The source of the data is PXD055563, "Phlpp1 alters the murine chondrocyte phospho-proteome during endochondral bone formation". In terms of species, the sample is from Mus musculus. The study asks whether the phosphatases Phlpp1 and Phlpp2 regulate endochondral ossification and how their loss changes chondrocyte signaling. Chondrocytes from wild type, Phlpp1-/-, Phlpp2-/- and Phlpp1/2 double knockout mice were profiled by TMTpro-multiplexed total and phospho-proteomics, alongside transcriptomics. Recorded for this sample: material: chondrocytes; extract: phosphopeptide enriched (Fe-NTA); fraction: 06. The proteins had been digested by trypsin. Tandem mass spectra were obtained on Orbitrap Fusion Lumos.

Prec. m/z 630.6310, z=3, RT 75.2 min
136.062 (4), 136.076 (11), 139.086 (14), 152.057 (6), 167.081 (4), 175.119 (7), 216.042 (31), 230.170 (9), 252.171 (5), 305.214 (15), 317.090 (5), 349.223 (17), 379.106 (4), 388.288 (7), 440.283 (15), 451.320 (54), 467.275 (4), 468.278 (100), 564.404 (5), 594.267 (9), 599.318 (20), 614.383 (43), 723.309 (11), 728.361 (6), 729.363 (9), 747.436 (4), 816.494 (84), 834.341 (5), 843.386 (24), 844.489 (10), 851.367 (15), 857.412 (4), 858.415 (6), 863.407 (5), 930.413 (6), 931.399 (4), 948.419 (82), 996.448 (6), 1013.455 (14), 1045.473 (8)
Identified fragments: y1 at 175.119; y5 at 594.267; y6 at 723.309; y7 at 851.367; y8 at 948.419; y9 at 1045.473; b1 at 468.278; y7-NH3 at 834.341; y8-H2O at 930.413; y8-NH3 at 931.399; b4-H3PO4 at 747.436; b5-H3PO4 at 844.489; a1 at 440.283; imm(Y) at 136.076; cleaved tag at 305.214
Candidates, best first:
1. [+304.2071]-YPLS[+79.9663]PPQENMSSR (prob. 99%)
Formula: C72[13C]7H126N19[15N]2O28PS
Intensity explained: 44%
Backbone bonds with an ion: 7 of 12
Taxon: Mus musculus
Precursor neutral mass: 1888.871 Da
Stretches of unproven order: P2-S4, N9-S12